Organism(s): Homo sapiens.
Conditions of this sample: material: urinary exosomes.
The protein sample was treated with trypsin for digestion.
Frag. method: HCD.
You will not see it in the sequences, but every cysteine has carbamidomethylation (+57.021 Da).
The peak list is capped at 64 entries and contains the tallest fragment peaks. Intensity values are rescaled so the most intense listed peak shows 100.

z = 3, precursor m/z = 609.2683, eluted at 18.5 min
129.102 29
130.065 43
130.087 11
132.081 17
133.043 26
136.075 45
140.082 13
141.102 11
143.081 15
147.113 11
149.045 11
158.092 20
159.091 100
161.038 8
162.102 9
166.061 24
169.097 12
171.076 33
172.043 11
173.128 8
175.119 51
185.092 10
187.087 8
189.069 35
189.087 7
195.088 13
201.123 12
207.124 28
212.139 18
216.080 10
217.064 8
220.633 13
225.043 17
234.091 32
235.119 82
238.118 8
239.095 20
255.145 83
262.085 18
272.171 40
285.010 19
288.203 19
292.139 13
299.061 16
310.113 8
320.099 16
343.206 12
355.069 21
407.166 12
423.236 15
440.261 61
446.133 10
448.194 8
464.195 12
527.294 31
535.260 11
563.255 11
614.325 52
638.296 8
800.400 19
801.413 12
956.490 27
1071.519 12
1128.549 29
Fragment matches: a1 (133.043), int. PA-CO (141.102), y1-NH3 (158.092), imm W (159.091), int. PA (169.097), int. TS-H2O (171.076), y1 (175.119), int. SP (185.092), int. TS (189.087), int. HG (195.088), int. PH-CO (207.124), y4^2+ (220.633), a2 (234.091), int. PH (235.119), y2-NH3 (255.145), b2 (262.085), y2 (272.171), int. PHG (292.139), int. HGN(deam) (310.113), y3 (343.206), int. DPHG (407.166), y4-NH3 (423.236), y4 (440.261), b4-H2O (446.133), y5 (527.294), int. PHGN(deam)GV (563.255), y6 (614.325), y7 (800.400), y9 (956.490), y10 (1071.519), y11 (1128.549)
Suggested sequence: CTSDPHGN(deam)GVWSSPAPR (prob. 0.99)
Modifications: deamidation on N8
Chemical formula: C76H112N24O27S
Monoisotopic mass: 1824.7849 Da
Share of listed intensity explained: 62%
Cleavages seen: 11 of 16